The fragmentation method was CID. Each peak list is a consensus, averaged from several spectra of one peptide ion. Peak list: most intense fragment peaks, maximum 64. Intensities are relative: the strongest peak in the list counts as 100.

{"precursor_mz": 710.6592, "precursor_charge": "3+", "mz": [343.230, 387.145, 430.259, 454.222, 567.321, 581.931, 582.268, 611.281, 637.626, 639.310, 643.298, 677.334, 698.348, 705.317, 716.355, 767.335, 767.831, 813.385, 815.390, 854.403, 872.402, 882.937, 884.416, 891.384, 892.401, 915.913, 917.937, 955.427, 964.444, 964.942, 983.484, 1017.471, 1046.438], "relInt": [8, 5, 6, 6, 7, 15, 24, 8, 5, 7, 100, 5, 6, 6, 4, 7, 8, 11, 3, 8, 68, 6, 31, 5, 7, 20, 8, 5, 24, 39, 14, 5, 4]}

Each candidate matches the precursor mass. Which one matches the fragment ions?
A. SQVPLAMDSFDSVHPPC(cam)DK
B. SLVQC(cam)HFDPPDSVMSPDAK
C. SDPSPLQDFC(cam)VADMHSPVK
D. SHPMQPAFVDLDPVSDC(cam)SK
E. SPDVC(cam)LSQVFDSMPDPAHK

Choose C, SDPSPLQDFC(cam)VADMHSPVK. b and y ions matched in the spectrum: 1 for A, 2 for B, 12 for C, 0 for D and 1 for E.

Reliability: 0.99
Annotation: 643.30 is y17^3+, 872.40 is y15^2+, 964.94 is y17^2+ M+1, 884.42 is y8, 964.44 is y17^2+, 915.91 is y16^2+, 983.48 is y9, 813.39 is y7, 343.23 is y3, 767.83 is y13^2+ M+1, 567.32 is y5, 767.34 is y13^2+, 454.22 is int. PLQD, 698.35 is y6, 430.26 is y4, 955.43 is y17-H2O^2+, 387.15 is b4